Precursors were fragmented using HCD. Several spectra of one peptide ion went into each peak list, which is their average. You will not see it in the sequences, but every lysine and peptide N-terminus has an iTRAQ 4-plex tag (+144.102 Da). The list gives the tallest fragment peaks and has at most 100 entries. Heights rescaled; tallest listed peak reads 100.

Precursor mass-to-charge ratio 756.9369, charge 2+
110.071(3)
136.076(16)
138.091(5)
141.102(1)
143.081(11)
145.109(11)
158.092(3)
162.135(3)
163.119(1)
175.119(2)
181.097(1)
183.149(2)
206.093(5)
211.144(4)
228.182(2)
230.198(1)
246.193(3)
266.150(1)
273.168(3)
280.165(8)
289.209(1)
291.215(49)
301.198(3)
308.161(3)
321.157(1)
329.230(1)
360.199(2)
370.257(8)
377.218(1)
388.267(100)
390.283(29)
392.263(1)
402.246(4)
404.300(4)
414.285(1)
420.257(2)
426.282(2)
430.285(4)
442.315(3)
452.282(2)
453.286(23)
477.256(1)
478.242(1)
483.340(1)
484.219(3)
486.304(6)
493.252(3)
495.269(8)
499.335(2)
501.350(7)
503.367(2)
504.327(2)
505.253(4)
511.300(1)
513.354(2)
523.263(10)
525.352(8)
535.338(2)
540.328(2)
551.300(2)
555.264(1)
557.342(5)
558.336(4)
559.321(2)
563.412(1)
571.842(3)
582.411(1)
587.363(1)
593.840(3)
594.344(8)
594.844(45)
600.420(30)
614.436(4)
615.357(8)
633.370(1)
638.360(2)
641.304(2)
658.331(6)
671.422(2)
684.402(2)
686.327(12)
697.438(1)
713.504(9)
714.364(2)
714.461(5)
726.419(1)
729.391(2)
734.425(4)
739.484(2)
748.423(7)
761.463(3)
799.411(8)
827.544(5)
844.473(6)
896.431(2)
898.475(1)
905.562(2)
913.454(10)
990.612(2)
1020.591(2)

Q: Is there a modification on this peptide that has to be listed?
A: No, none.

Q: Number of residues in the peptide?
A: 10 residues.

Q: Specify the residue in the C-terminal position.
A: Lysine [K].

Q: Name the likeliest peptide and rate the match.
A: {"QSYYLNPIVK": "99%"}

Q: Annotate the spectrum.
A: {"imm(Y)": 136.08, "tag ion": 145.11, "b1": 273.17, "y1": 291.22, "b2": 360.20, "y2": 390.28, "a3": 495.27, "y3": 503.37, "b3-H2O": 505.25, "b3": 523.26, "y4-H2O": 582.41, "y4": 600.42, "a4": 658.33, "b4": 686.33, "y5-NH3": 697.44, "y5": 714.46, "precursor-NH3^2+": 748.42, "b5": 799.41, "y6": 827.54, "b6-NH3": 896.43, "b6": 913.45, "y7": 990.61}